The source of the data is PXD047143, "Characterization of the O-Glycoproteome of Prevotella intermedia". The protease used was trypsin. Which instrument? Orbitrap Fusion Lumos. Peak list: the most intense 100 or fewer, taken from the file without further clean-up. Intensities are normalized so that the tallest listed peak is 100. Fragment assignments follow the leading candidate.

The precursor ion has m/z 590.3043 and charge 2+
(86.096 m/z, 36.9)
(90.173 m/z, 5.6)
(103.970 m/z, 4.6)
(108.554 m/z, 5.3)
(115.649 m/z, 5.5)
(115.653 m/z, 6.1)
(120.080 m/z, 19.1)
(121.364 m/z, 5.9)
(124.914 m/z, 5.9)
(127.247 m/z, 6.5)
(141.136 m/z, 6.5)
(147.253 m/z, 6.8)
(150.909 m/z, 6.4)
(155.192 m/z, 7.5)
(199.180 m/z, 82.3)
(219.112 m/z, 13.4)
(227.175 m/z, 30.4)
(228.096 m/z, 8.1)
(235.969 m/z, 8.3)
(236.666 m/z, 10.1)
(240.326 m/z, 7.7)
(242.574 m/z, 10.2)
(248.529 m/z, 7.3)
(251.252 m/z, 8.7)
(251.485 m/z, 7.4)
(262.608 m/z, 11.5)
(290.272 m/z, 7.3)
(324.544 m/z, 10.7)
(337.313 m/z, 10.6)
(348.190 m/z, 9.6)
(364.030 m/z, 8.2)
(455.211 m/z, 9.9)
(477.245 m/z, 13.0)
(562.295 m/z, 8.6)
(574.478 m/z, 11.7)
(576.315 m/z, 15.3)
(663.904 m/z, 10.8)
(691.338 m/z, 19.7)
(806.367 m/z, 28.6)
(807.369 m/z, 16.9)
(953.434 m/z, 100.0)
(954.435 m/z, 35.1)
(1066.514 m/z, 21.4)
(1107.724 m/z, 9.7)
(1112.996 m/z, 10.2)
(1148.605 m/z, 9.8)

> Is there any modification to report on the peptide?
None.

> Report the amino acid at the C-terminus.
The residue is lysine (K).

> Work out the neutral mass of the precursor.
1178.594 Da, i.e. (m/z − 1.00728) × 2.

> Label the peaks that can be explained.
y4 (477.245); y5 (576.315); y6 (691.338); y7 (806.367); y8 (953.434); y9 (1066.514); b2 (227.175); a2 (199.180); imm. L/I (86.096); imm. F (120.080); y7 M+1 (807.369); y8 M+1 (954.435)

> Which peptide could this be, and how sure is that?
1. LLFDDVGSWK: high, 99%

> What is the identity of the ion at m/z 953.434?
For m/z 953.434, the assignment is y8: the last 8 residues (FDDVGSWK), charge 1+.

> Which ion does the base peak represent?
The m/z 953.434 peak is y8, meaning the last 8 residues (FDDVGSWK), charge 1+.